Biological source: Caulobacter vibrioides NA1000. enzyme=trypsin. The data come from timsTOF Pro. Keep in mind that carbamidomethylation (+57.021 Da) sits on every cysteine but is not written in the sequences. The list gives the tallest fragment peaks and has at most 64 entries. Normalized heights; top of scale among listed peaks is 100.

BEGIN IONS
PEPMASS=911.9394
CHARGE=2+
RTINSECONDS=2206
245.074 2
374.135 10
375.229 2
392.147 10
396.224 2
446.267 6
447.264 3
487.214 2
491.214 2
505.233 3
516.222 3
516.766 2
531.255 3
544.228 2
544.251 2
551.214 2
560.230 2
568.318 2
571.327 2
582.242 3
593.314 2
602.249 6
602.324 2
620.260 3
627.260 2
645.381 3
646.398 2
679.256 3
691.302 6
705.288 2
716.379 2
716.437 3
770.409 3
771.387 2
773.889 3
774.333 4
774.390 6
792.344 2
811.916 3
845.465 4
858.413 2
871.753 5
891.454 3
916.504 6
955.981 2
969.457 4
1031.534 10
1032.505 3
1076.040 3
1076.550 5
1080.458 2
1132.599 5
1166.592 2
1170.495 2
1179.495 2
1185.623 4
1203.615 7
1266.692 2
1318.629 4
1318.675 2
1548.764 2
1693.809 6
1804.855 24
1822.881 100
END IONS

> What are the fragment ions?
b3-H2O 374.135
y3 375.229
b3 392.147
y4 446.267
b4-H2O 487.214
int. FDLD 491.214
b4 505.233
y12-H2O++ 593.314
b5-H2O 602.249
y12++ 602.324
b5 620.260
y6 645.381
b6 691.302
y14++ 716.379
y7 716.437
y15++ 773.889
b7-H2O 774.333
b7 792.344
y8 845.465
y9 916.504
y10 1031.534
y11 1132.599
y12-H2O 1185.623
y12 1203.615
y13 1318.629
y16 1693.809
prec 1822.881

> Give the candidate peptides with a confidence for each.
EFDLDATDAEAAKAEVK
Probability correct: 99%

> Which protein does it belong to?
Phosphoribosylformylglycinamidine synthase subunit PurS (purS, A0A0H3CCH0), residues 43 to 59.

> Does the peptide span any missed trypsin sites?
1 (after K13).